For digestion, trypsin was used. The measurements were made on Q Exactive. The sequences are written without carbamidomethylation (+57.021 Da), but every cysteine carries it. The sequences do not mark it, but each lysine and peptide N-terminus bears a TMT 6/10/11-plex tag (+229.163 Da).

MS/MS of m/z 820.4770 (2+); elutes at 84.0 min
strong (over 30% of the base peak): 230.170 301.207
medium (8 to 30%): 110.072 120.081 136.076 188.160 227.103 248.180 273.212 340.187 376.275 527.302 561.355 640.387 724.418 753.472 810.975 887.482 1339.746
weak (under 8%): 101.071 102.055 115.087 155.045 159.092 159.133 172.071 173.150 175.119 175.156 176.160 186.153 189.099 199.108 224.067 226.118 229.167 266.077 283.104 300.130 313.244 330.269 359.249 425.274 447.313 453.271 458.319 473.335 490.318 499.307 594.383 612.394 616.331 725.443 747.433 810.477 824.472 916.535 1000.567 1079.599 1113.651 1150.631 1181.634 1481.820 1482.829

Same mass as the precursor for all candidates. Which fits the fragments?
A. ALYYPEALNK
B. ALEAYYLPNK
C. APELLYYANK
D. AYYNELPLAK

Result: C, APELLYYANK.

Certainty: near certain, 99%
Matched peaks:
| m/z | ion |
|---|---|
| 102.055 | imm. E |
| 136.076 | imm. Y |
| 230.170 | tag ion |
| 273.212 | a1+ |
| 301.207 | b1+ |
| 340.187 | internal PEL |
| 359.249 | y1-NH3+ |
| 376.275 | y1+ |
| 453.271 | internal PELL |
| 490.318 | y2+ |
| 499.307 | a3+ |
| 527.302 | b3+ |
| 561.355 | y3+ |
| 612.394 | a4+ |
| 616.331 | internal PELLY |
| 640.387 | b4+ |
| 724.418 | y4+ |
| 753.472 | b5+ |
| 887.482 | y5+ |
| 916.535 | b6+ |
| 1000.567 | y6+ |
| 1079.599 | b7+ |
| 1113.651 | y7+ |
| 1150.631 | b8+ |
| 1339.746 | y9+ |